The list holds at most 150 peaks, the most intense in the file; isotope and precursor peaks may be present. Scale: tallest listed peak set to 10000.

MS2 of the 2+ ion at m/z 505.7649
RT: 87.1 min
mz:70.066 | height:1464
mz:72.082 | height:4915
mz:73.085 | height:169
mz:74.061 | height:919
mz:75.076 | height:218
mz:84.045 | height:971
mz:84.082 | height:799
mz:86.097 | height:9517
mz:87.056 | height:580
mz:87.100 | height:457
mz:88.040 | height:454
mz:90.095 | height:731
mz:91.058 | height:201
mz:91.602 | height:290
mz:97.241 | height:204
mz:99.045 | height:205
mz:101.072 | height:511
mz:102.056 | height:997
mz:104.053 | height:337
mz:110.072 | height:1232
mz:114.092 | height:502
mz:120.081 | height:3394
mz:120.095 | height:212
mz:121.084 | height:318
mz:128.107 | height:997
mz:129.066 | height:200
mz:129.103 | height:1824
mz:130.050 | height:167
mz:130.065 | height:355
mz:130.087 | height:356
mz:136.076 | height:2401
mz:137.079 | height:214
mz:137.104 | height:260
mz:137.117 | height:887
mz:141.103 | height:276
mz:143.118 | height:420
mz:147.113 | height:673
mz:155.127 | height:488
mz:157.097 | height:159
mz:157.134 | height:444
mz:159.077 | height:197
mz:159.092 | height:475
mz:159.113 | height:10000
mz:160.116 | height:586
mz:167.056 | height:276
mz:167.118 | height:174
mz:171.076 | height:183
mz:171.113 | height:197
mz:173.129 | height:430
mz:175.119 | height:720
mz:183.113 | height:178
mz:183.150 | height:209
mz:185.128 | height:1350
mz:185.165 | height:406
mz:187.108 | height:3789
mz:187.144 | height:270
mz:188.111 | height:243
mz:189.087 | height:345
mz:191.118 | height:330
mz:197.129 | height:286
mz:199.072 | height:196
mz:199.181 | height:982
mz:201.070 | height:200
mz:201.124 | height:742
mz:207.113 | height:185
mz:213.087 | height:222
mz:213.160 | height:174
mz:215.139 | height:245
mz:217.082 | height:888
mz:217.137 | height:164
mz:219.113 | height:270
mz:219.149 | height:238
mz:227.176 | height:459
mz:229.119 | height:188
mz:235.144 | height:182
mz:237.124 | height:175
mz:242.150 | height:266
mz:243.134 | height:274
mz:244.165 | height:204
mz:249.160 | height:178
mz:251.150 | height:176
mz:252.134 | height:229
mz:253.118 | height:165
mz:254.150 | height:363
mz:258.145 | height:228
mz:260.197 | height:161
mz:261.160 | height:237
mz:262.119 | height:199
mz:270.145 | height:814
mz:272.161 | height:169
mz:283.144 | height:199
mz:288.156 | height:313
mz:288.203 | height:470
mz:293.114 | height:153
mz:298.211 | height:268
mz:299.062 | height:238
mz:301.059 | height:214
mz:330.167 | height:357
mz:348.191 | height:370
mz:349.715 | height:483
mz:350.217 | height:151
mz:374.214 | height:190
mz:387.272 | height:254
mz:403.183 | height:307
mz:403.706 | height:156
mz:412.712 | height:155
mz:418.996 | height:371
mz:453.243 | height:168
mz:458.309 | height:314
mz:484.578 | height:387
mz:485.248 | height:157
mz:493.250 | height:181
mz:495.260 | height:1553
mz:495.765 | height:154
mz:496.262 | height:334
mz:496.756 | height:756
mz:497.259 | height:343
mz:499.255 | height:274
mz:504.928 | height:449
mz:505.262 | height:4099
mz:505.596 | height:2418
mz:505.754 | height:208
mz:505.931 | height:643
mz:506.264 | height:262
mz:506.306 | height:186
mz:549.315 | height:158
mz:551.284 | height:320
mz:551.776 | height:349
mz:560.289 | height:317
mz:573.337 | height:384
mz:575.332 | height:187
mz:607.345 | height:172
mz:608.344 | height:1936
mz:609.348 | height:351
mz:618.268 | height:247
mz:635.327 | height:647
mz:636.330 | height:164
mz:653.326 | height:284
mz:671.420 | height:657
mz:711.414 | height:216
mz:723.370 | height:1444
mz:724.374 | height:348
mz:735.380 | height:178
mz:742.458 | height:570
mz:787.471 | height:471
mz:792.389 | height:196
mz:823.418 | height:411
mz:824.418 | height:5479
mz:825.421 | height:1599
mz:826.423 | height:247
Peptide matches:
1) SVTDIFYR[Label:13C(6)15N(4)]	confident
PTMs: a heavy SILAC label on R8 | Theoretical neutral mass: 1009.5108 Da | Error: +4.4 ppm | Matched intensity: 57% | Bond coverage: 6 of 7 | Measured neutral mass: 1009.515 Da | Residues the ladder does not order: S1-V2
Interpreted peaks: 159.113 = a2; 86.097 = imm(L/I); 824.418 = y6; 72.082 = imm(V); 187.108 = b2; 120.081 = imm(F); 136.076 = imm(Y); 608.344 = y4; 825.421 = y6 isotope; 495.260 = y3; 723.370 = y5; 185.128 = y1; 74.061 = imm(T); 217.082 = int TD; 270.145 = b3-18; 496.756 = p-18^2+; 201.124 = int VT; 160.116 = a2 isotope; 87.100 = imm(L/I) isotope; 88.040 = imm(D); 173.129 = int VT-28; 348.191 = y2; 330.167 = int TDI; 609.348 = y4 isotope; 724.374 = y5 isotope; 189.087 = int TD-28; 497.259 = p-18^2+ isotope; 496.262 = y3 isotope; 121.084 = imm(F) isotope; 288.156 = b3; 403.183 = b4; 826.423 = y6 2nd isotope; 188.111 = b2 isotope; 261.160 = int IF; 137.079 = imm(Y) isotope; 199.072 = int TD-18; 229.119 = int DI; 183.113 = int VT-18; 167.118 = y1-18; 73.085 = imm(V) isotope; 453.243 = y7-18^2+; 403.706 = y6-18^2+; 412.712 = y6^2+

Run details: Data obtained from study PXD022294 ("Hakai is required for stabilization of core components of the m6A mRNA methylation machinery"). The sample is from Drosophila melanogaster. Sample conditions: strain: S2R+; material: cells; silac mix: Hakai knockdown (heavy) vs lacZ control knockdown (light), forward. Peptides were generated by digestion with trypsin. The mass spectrometer used was Q Exactive Plus, with HCD as the fragmentation method.